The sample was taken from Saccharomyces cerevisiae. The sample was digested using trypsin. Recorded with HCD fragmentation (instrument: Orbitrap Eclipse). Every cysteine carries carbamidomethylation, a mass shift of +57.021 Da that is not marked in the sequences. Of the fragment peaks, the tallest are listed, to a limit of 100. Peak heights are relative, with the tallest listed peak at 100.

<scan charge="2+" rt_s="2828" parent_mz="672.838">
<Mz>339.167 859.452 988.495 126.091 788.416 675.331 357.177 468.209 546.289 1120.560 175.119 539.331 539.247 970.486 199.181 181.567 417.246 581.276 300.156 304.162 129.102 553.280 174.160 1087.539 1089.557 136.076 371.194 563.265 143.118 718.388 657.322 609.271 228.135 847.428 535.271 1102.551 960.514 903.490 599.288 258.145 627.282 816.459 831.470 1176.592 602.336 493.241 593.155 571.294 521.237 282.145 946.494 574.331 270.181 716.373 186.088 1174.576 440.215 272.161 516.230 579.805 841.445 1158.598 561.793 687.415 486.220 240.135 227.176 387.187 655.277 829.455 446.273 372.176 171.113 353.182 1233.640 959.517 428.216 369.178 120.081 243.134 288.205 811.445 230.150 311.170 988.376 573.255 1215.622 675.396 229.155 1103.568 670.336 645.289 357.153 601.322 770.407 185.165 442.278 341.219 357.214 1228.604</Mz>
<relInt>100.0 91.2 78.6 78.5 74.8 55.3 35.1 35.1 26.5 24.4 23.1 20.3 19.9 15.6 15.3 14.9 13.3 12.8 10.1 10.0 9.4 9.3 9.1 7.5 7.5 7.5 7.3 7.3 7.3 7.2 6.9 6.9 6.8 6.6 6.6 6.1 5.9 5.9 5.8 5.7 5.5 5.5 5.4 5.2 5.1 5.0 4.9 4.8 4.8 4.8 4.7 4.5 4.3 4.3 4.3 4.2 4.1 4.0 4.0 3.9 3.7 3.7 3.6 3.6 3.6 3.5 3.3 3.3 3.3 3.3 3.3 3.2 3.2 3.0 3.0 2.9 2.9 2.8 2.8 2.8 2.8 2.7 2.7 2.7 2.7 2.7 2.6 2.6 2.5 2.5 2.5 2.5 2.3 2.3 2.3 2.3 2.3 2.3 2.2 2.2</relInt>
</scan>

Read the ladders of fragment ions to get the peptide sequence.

Given a precursor m/z of 672.838 and a charge of 2+, the neutral mass equals 1343.661 Da.

The y series is read from the C-terminus and starts from water plus a proton (19.018):
y1 175.119: +156.101 = R
y2 304.162: +129.043 = E
y3 417.246: +113.084 = L/I
y4 546.289: +129.043 = E
y5 675.331: +129.042 = E
y6 788.416: +113.085 = L/I
y7 859.452: +71.036 = A
y8 988.495: +129.043 = E
y? 1158.598: +170.103 = possibly A + V, or G + L/I (order not shown)
y? 1215.622: +57.024 = G
From: last y ion; to: whole peptide (MH+); difference: 129.05 = E

From the N-terminus, the b series, with one proton (1.007) as its origin:
b? 357.177: +356.170 = a stretch of undetermined residues
b? 486.220: +129.043 = E
b? 670.336: +184.116 = possibly A + L/I (order not shown)

These singly charged ions give only part of the sequence: EG[170.103 Da]EALEELER. I and L are not distinguished.

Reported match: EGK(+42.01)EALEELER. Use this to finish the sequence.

170.103 = K(+42.01) (calculated 170.106)
Calculated mass 1343.657 Da; observed 1343.661 Da.

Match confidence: 99%
Identified fragments:
m/z 126.09: imm(K(ac)-NH3)
m/z 143.12: imm(K(ac))
m/z 175.12: y1
m/z 228.14: int GK(+42.01)
m/z 243.13: int LE
m/z 272.16: int K(+42.01)E-CO
m/z 282.15: int K(+42.01)E-H2O
m/z 300.16: int K(+42.01)E
m/z 304.16: y2
m/z 339.17: b3-H2O
m/z 353.18: int K(+42.01)EA-H2O
m/z 357.18: b3
m/z 371.19: int K(+42.01)EA
m/z 372.18: int LEE
m/z 417.25: y3
m/z 428.22: int GK(+42.01)EA
m/z 468.21: b4-H2O
m/z 486.22: b4
m/z 539.25: b5-H2O
m/z 546.29: y4
m/z 571.29: y9-NH3++
m/z 579.81: y9++
m/z 657.32: y5-H2O
m/z 670.34: b6
m/z 675.33: y5
m/z 770.41: y6-H2O
m/z 788.42: y6
m/z 841.45: y7-H2O
m/z 859.45: y7
m/z 970.49: y8-H2O
m/z 988.50: y8
m/z 1158.60: y9
m/z 1215.62: y10